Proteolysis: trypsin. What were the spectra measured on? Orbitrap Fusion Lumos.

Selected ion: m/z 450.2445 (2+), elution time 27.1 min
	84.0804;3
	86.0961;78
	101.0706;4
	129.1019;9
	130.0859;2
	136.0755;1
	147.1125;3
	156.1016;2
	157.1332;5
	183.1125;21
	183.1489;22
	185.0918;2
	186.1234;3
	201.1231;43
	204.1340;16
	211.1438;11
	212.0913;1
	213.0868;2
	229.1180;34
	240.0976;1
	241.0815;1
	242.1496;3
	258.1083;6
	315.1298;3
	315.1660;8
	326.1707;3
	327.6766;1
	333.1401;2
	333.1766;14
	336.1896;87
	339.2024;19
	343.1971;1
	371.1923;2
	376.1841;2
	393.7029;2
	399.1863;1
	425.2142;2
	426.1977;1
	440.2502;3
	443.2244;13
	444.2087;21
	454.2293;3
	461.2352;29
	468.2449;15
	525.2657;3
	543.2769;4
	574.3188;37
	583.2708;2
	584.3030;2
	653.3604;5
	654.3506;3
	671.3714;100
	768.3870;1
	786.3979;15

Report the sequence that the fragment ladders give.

The precursor at m/z 450.2445, charge 2+, has a neutral mass of 898.474 Da.

Beginning at water plus a proton (19.018), read the y ions from the C-terminus:
y1 147.1125: +128.0947 = K
y2 204.1340: +57.0215 = G
y3 333.1766: +129.0426 = E
y4 461.2352: +128.0586 = Q
y5 574.3188: +113.0836 = L/I
y6 671.3714: +97.0526 = P
y7 786.3979: +115.0265 = D
Beyond the last y ion, up to the whole peptide (MH+): 113.08 = L/I

Series: b; read from: N-terminus; start: a proton (1.007):
b2 229.1180: +228.1107 = a gap consistent with D + L/I, or E + V, or M + P
b3 326.1707: +97.0527 = P

matched_peptide = IDPLQEGK; calculated_mass = 898.476 Da. The masses do not tell L from I, so that choice is not read from the ladders.

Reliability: 0.99
Ions assigned: immonium K-NH3 = 84.08 | immonium L/I = 86.10 | immonium Q = 101.07 | y1-H2O = 129.10 | y1-NH3 = 130.09 | y1 = 147.11 | int. PL-CO = 183.15 | int. DP-CO = 185.09 | y2-H2O = 186.12 | a2 = 201.12 | y2 = 204.13 | int. PL = 211.14 | int. DP = 213.09 | b2 = 229.12 | int. QE-H2O = 240.10 | int. LQ = 242.15 | int. QE = 258.11 | int. QEG = 315.13 | y3-H2O = 315.17 | b3 = 326.17 | y6-NH3^2+ = 327.68 | y3 = 333.18 | y6^2+ = 336.19 | int. PLQ = 339.20 | int. LQE = 371.19 | y7^2+ = 393.70 | y4-H2O = 443.22 | y4-NH3 = 444.21 | int. DPLQ = 454.23 | y4 = 461.24 | int. PLQE = 468.24 | int. PLQEG = 525.27 | y5 = 574.32 | y6-H2O = 653.36 | y6-NH3 = 654.35 | y6 = 671.37 | y7-H2O = 768.39 | y7 = 786.40